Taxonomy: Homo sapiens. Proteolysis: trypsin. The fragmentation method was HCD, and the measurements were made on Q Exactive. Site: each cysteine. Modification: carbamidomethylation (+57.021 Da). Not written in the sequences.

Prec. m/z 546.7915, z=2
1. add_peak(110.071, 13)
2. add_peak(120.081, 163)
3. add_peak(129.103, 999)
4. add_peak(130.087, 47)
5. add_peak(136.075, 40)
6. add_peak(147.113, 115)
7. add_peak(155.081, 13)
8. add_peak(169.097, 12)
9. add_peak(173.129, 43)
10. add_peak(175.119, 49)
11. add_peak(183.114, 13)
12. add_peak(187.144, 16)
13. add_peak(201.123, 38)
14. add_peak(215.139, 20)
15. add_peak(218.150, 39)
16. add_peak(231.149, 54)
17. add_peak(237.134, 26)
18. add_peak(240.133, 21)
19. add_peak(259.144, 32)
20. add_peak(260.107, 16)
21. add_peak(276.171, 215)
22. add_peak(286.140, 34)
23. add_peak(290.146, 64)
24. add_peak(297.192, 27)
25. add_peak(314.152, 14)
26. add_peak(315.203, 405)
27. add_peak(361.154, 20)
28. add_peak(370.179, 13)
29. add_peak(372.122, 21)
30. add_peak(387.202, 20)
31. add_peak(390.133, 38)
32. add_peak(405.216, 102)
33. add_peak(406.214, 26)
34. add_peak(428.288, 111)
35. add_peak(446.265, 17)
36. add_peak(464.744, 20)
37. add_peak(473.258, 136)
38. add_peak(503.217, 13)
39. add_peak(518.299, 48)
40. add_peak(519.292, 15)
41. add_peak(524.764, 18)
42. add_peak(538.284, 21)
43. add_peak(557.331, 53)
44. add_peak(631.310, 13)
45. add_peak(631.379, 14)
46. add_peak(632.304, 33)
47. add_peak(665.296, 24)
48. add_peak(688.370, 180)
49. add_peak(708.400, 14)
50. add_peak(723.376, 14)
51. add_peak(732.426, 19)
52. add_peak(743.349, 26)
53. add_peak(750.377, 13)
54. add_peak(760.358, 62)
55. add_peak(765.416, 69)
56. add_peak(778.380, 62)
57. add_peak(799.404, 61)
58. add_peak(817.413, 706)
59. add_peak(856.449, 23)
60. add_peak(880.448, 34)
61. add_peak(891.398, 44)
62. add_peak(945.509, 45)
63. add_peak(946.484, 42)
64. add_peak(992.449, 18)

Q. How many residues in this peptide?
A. 9 amino acid residues.

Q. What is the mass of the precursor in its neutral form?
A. 1091.568 Da, obtained as 2 × (m/z − 1.00728).

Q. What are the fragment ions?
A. imm(F) = 120.081; y1-H2O = 129.103; y1-NH3 = 130.087; y1 = 147.113; int PA = 169.097; y2-NH3 = 201.123; y2 = 218.150; b2-NH3 = 259.144; b2 = 276.171; y3-H2O = 297.192; y3 = 315.203; int EME-H2O = 372.122; b3-H2O = 387.202; int EME = 390.133; b3 = 405.216; y4 = 428.288; y8-NH3++ = 464.744; y8++ = 473.258; int EMEL = 503.217; parent-NH3++ = 538.284; y5 = 557.331; b5 = 665.296; y6 = 688.370; b6 = 778.380; y7-H2O = 799.404; y7 = 817.413; y8 = 945.509

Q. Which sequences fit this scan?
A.
  FKEMELPAK 99%

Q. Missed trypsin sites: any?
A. Yes; the enzyme missed 1, after K2.

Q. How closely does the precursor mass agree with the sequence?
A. Computed m/z 546.7915, giving -0.1 ppm error.